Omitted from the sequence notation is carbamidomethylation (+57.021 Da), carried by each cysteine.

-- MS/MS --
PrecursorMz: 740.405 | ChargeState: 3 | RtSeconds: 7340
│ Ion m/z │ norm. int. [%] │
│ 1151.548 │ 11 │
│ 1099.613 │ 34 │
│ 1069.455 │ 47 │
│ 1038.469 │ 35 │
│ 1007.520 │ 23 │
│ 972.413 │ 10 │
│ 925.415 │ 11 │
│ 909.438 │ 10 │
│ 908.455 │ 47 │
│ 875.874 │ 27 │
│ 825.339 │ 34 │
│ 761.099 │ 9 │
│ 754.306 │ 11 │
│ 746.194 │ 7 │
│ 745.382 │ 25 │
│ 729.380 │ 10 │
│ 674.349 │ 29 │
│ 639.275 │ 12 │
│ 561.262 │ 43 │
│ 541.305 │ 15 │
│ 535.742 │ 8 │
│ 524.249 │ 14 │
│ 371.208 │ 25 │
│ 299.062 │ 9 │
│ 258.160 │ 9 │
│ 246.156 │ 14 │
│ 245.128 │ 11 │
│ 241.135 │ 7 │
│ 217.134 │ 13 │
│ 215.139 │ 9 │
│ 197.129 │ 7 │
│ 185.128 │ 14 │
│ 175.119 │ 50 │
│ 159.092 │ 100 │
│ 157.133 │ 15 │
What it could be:
#1 RVLSLGGSVTEIVYALGEEAR [90%]
Modifications: none
Formula: C97H163N27O32
Intensity explained: 37%
Bonds covered: 8 of 20
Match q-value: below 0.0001
Neutral mass: 2218.193 Da
Fragment matches:
175.119	y1
246.156	y2
541.305	b11-H2O(2+)
561.262	y5
674.349	y6
745.382	y7
908.455	y8
1007.520	y9
1099.613	b11

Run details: The analysed material came from Paracoccus denitrificans PD1222. Sample conditions: strain: PD1222; material: cells; time: mid-exponential phase; extract: SDS lysate, tryptic peptides (SP3). Proteolysis: trypsin. Measurements were performed with Q Exactive as the instrument.